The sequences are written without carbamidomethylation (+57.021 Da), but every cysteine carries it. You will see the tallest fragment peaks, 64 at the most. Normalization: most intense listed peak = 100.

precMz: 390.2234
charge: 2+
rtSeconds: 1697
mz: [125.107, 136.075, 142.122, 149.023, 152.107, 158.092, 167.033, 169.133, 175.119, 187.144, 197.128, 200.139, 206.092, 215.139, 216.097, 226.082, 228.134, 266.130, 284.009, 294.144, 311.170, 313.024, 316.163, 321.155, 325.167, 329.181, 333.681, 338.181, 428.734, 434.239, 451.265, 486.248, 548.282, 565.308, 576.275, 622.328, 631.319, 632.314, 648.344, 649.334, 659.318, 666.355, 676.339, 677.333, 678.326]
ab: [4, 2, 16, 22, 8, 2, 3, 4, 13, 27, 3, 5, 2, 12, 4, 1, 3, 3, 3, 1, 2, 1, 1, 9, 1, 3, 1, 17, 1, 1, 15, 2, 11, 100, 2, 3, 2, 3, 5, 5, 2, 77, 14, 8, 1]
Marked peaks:
y1 +R 175.119
y2 +Y 338.181
y3 +I 451.265
y4 +N 565.308
y5 +T 666.355
y5^2 333.681
b2 +LT 215.139
b3 +N 329.181
y1-NH3 158.092
y2-NH3 321.155
y3-NH3 434.239
y4-NH3 548.282
y5-H2O 648.344
y5-NH3 649.334
y5-NH3^2 325.167
b2-H2O 197.128
b3-H2O 311.170
a2 187.144
NI-CO internal 200.139
TN internal 216.097
NI internal 228.134
immonium Y 136.075
Best candidate: LTNIYR, probability 99%
Modified residues: none; Formula: C35H58N10O10; Intensity explained: 75%; Backbone bonds with an ion: 5 of 5; Protein match: Protein FAM78A (FAM78A, Q5JUQ0); Species: Homo sapiens; Observed mass: 778.432 Da

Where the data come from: The sample analysed here came from Homo sapiens. Peptides were produced with trypsin as the protease. Dissociation method: HCD.